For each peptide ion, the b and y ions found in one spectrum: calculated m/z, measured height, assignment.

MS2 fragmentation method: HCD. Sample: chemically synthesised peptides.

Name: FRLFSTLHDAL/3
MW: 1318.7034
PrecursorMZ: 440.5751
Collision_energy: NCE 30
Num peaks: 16
132.102 27 y1
304.177 26 b2
326.184 6 b5++
417.261 32 b3
455.225 22 y4
501.780 8 b8++
508.774 4 y9++
559.293 100 b9++
564.329 33 b4
568.309 13 y5
594.812 19 b10++
651.361 13 b5
669.357 12 y6
752.409 7 b6
756.389 11 y7
865.493 27 b7

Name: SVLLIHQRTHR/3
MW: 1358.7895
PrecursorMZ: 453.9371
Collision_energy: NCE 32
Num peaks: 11
175.119 16 y1
187.108 16 b2
300.192 5 b3
312.178 3 y2
349.196 2 y5++
413.226 2 y3
417.726 12 y6++
474.268 27 y7++
530.810 43 y8++
587.352 100 y9++
636.886 2 y10++

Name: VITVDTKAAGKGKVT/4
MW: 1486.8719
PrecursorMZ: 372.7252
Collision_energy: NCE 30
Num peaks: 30
120.066 26 y1
197.127 6 y6+++
213.160 23 b2
219.134 16 y2
266.676 1 y5++
295.187 4 y6++
314.207 4 b3
320.866 17 y10+++
330.706 4 y7++
347.229 5 y3
359.208 2 y11+++
366.224 14 y8++
392.231 11 y12+++
404.250 17 y4
425.914 6 y13+++
430.272 36 y9++
478.774 57 b10++
480.795 48 y10++
532.345 5 y5
538.309 100 y11++
587.843 50 y12++
589.367 21 y6
629.350 3 b6
638.367 33 y13++
660.404 29 y7
731.441 50 y8
859.536 9 y9
956.541 7 b10
960.584 3 y10
1075.611 4 y11

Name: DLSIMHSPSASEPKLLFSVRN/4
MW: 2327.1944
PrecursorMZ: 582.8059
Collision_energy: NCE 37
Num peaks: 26
133.061 63 y1
229.118 72 b2
289.162 12 y2
316.150 13 b3
388.230 10 y3
475.262 40 y4
488.801 14 y8++
537.327 54 y9++
590.316 14 y16+++
622.331 100 y5
633.996 5 y17+++
645.364 8 y11++
680.883 8 y12++
700.702 17 y19+++
724.399 12 y13++
735.415 90 y6
772.925 54 y14++
784.366 4 b7
816.441 45 y15++
848.499 81 y7
884.971 15 y16++
950.491 7 y17++
976.594 13 y8
1073.647 42 y9
1202.689 5 y10
1289.721 6 y11

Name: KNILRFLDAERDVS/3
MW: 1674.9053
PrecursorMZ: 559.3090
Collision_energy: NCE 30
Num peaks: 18
106.050 3 y1
205.118 1 y2
243.145 2 b2
356.229 2 b3
443.287 2 b7++
476.246 2 y4
500.801 4 b8++
600.840 1 b10++
604.307 4 y10++
605.289 2 y5
660.849 19 y11++
676.326 13 y6
717.391 32 y12++
736.404 2 b12++
774.412 100 y13++
785.939 2 b13++
791.353 7 y7
1051.505 2 y9

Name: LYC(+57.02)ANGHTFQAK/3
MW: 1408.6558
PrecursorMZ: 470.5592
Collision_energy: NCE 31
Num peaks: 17
147.113 42 y1
218.150 27 y2
277.155 14 b2
346.208 9 y3
366.195 8 y6++
394.706 7 y7++
437.185 3 b3
451.728 15 y8++
487.246 25 y9++
493.277 21 y4
567.261 100 y10++
594.325 32 y5
648.793 28 y11++
731.383 15 y6
902.448 27 y8
973.485 17 y9
1133.516 2 y10

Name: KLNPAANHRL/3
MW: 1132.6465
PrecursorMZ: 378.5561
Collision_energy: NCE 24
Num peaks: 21
213.135 11 y3++
227.145 4 b4++
242.186 3 b2
262.663 11 b5++
270.156 15 y4++
288.203 9 y2
305.675 13 y5++
341.193 9 y6++
356.229 49 b3
389.720 88 y7++
425.262 32 y3
446.741 67 y8++
453.282 32 b4
503.283 51 y9++
524.319 19 b5
539.305 63 y4
595.356 14 b6
610.342 100 y5
681.379 12 y6
709.399 3 b7
778.432 26 y7

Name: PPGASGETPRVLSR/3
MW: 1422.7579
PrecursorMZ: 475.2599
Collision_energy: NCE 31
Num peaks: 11
175.119 4 y1
195.113 2 b2
414.756 8 y7++
474.303 2 y4
507.788 4 y9++
551.304 10 y10++
586.823 13 y11++
596.267 3 b7
615.333 59 y12++
625.330 1 b13++
663.860 100 y13++

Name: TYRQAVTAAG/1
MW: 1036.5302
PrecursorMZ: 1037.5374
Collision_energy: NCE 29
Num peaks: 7
265.118 15 b2
421.219 100 b3
549.278 22 b4
719.383 34 b6
773.426 24 y8
891.468 41 b8
962.505 70 b9

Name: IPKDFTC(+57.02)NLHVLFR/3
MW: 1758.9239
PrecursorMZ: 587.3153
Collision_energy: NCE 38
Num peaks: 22
175.119 74 y1
211.144 13 b2
322.187 31 y2
336.203 25 y5++
435.271 73 y3
449.767 4 y7++
529.782 12 y8++
534.340 96 y4
580.306 35 y9++
653.840 19 y10++
671.399 100 y5
711.353 38 y11++
719.879 4 b12++
775.401 36 y12++
784.483 25 y6
823.927 7 y13++
898.526 37 y7
976.456 8 b8
1058.556 40 y8
1159.604 30 y9
1306.672 13 y10
1421.699 16 y11

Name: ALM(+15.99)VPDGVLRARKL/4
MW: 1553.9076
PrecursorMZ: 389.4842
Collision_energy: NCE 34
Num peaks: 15
132.102 28 y1
185.128 20 b2
260.197 6 y2
322.222 4 y5++
332.164 32 b3
375.568 6 y10+++
378.764 14 y6++
416.298 2 y3
428.298 3 y7++
431.232 6 b4
456.809 100 y8++
487.335 9 y4
514.322 54 y9++
562.849 61 y10++
612.383 10 y11++

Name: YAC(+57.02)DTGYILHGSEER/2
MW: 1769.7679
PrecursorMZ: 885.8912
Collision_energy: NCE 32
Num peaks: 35
175.119 14 y1
235.108 15 b2
304.162 24 y2
395.138 13 b3
414.204 4 y7++
433.204 4 y3
470.746 1 y8++
510.165 10 b4
520.236 9 y4
552.278 2 y9++
577.258 81 y5
580.788 9 y10++
611.213 4 b5
631.312 20 y11++
668.234 11 b6
688.826 7 y12++
714.317 100 y6
768.841 42 y13++
804.360 21 y14++
827.401 92 y7
831.298 10 b7
940.485 56 y8
944.382 7 b8
1057.466 3 b9
1103.548 26 y9
1160.569 59 y10
1194.525 9 b10
1251.546 1 b11
1261.617 38 y11
1338.578 1 b12
1376.644 34 y12
1467.621 4 b13
1536.675 17 y13
1596.663 1 b14
1607.712 3 y14

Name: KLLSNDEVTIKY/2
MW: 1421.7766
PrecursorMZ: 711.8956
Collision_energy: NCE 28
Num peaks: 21
182.081 8 y1
242.186 38 b2
310.176 100 y2
355.270 15 b3
423.260 10 y3
442.302 5 b4
500.769 8 b9++
524.308 15 y4
621.359 3 b11++
623.376 5 y5
671.372 10 b6
752.419 5 y6
800.415 12 b7
867.446 3 y7
899.483 20 b8
981.489 5 y8
1000.531 33 b9
1068.521 15 y9
1113.615 55 b10
1181.605 23 y10
1294.689 8 y11